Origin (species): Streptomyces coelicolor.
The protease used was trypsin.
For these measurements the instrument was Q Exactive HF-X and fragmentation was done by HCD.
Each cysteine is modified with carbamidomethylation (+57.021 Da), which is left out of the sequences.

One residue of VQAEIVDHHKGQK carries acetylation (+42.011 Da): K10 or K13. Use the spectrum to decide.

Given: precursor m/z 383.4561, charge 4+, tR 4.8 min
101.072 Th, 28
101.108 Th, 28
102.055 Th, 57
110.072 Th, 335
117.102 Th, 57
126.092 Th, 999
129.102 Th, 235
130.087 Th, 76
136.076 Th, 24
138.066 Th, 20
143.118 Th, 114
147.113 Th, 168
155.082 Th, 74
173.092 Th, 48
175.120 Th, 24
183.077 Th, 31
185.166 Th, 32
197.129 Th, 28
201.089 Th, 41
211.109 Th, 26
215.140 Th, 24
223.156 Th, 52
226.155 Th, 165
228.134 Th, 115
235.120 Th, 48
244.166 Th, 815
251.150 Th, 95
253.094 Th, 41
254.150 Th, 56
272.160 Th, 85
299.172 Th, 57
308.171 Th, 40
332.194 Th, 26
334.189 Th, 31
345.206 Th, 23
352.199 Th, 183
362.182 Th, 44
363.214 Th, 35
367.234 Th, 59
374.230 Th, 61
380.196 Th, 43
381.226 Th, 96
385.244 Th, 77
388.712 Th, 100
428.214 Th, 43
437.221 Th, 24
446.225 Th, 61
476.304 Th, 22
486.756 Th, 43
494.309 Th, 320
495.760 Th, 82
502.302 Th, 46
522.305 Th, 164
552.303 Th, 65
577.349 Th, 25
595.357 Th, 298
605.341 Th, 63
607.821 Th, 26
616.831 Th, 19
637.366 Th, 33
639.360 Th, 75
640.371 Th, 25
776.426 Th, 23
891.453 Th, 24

So it is K10: VQAEIVDHHK[+42.0106]GQK. Agreement with y1 at 147.113 and y3 at 332.194 is found for K10 but not for K13.

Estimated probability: 0.99
Fragment annotation: 147.113 is y1; 332.194 is y3; 502.302 is y4; 639.360 is y5; 776.426 is y6; 388.712 is y6^2; 891.453 is y7; 446.225 is y7^2; 495.760 is y8^2; 552.303 is y9^2; 616.831 is y10^2; 228.134 is b2; 299.172 is b3; 428.214 is b4; 640.371 is b6; 129.102 is y1-18; 130.087 is y1-17; 380.196 is y6-17^2; 437.221 is y7-18^2; 486.756 is y8-18^2; 607.821 is y10-18^2; 211.109 is b2-17; 101.072 is Imm-Q; 101.108 is Imm-K; 102.055 is Imm-E; 110.072 is Imm-H; 126.092 is Imm-K(ac)-17; 143.118 is Imm-K(ac)